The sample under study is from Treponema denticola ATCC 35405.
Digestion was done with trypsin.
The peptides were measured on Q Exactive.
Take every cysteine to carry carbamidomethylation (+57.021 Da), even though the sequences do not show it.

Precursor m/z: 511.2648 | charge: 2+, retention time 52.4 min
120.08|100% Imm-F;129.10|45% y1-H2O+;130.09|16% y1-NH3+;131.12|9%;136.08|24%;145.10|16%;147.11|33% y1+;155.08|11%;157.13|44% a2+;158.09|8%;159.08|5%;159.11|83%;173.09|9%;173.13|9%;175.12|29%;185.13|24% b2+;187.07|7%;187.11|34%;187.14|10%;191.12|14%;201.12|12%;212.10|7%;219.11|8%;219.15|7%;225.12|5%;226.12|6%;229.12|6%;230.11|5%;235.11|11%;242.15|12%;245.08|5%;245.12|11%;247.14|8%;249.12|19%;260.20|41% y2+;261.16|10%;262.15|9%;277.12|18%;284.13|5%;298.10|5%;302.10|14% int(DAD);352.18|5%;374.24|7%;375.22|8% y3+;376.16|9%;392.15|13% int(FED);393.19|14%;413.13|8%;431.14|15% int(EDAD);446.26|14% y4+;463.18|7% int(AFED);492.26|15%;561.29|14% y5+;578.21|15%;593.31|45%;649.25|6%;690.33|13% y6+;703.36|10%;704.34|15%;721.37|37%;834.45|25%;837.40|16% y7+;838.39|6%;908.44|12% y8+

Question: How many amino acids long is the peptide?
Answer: It contains 9 residues.

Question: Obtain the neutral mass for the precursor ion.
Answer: Applying (m/z − 1.00728) × 2 yields 1020.515 Da.

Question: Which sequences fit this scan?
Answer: {"IAFEDADIK": 0.99}

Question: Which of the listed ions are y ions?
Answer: y1, y2, y3, y4, y5, y6, y7 and y8.

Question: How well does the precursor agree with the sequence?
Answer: From the calculated m/z, 511.2637, an error of +2.2 ppm follows.